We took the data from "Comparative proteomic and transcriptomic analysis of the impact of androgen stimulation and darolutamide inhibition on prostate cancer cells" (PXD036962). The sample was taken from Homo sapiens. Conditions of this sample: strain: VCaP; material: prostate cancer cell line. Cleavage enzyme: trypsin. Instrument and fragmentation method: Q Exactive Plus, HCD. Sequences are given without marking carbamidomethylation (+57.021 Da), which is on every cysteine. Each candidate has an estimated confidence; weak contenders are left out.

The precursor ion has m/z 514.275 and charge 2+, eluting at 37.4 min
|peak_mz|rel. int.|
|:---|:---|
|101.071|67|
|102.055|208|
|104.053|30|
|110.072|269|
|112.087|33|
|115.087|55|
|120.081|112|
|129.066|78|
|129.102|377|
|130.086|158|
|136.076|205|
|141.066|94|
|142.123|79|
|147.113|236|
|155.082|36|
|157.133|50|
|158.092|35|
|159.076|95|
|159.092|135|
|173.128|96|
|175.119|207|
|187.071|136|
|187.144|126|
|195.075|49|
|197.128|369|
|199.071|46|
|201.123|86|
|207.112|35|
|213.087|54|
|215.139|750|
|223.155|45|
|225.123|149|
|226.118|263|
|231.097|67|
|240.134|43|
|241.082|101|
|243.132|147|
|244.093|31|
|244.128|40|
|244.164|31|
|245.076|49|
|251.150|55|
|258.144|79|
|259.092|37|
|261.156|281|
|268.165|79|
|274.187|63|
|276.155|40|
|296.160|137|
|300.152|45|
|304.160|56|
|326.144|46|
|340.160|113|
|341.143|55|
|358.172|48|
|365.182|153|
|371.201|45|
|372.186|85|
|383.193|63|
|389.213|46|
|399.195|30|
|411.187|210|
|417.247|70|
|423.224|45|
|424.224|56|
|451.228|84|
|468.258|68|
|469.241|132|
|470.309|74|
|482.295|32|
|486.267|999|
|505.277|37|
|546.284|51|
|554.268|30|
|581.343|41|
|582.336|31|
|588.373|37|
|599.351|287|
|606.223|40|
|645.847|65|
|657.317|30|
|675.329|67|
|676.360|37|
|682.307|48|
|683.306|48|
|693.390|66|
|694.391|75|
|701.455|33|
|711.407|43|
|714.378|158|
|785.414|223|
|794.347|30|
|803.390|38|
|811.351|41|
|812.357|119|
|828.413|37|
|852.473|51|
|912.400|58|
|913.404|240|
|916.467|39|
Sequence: ELADLPQNK
Chance of being right: 0.99
Other candidates: nothing close
Modified residues: none
Chemical formula: C44H74N12O16
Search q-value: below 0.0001
Protein: CDKN2A-interacting protein (CDKN2AIP, Q9NXV6)
Protein positions: 487-495
Organism: Homo sapiens
Peak annotations: 147.11 -> y1, 261.16 -> y2, 389.21 -> y3, 486.27 -> y4, 599.35 -> y5, 714.38 -> y6, 785.41 -> y7, 243.13 -> b2, 129.10 -> y1-H2O, 130.09 -> y1-NH3, 244.13 -> y2-NH3, 371.20 -> y3-H2O, 372.19 -> y3-NH3, 468.26 -> y4-H2O, 469.24 -> y4-NH3, 225.12 -> b2-H2O, 296.16 -> b3-H2O, 411.19 -> b4-H2O, 102.06 -> a1, 215.14 -> a2, 159.08 -> int. AD-CO, 187.07 -> int. AD, 226.12 -> int. PQ, 340.16 -> int. PQN, 101.07 -> Imm-Q